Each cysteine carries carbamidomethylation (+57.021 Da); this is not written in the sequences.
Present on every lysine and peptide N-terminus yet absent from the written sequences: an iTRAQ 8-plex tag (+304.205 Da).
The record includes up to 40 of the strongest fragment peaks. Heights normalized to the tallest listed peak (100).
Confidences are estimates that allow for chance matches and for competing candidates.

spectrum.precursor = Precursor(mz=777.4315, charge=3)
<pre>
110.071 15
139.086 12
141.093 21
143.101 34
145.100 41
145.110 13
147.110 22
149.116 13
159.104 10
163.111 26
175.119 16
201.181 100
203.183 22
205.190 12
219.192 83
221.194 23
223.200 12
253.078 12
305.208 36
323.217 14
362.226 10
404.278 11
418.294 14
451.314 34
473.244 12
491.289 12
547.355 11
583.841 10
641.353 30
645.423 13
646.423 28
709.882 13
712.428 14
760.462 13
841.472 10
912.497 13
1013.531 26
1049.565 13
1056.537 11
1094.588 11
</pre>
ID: WQKDDHAEGGFK
Chance of being right: 0.99
Could also be: n/a
Elemental formula: C84[13C]21H160N27[15N]3O29 | Monoisotopic mass: 2329.2583 Da | Intensity explained: 19% | Species: Penaeus vannamei | Observed mass: 2329.273 Da | Order not fixed by the main ion series: Q2-D4, G9-F11
Peak labels:
<pre>
110.071 15 (immonium H)
139.086 12 (?)
141.093 21 (?)
143.101 34 (?)
145.100 41 (?)
145.110 13 (?)
147.110 22 (?)
149.116 13 (?)
159.104 10 (?)
163.111 26 (?)
175.119 16 (?)
201.181 100 (?)
203.183 22 (?)
205.190 12 (?)
219.192 83 (?)
221.194 23 (?)
223.200 12 (?)
253.078 12 (?)
305.208 36 (?)
323.217 14 (?)
362.226 10 (?)
404.278 11 (?)
418.294 14 (?)
451.314 34 (y1)
473.244 12 (?)
491.289 12 (b1)
547.355 11 (?)
583.841 10 (b4²⁺)
641.353 30 (b5²⁺)
645.423 13 (?)
646.423 28 (?)
709.882 13 (b6²⁺)
712.428 14 (y4)
760.462 13 (?)
841.472 10 (y5)
912.497 13 (y6)
1013.531 26 (?)
1049.565 13 (y7)
1056.537 11 (?)
1094.588 11 (?)
</pre>

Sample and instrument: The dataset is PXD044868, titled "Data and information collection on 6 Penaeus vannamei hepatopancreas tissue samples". The sample was obtained from Penaeus vannamei. Sample details: material: hepatopancreas; treatment: white spot syndrome virus infection; time: 12 h post infection. Digestion enzyme: trypsin. The instrument was Q Exactive HF.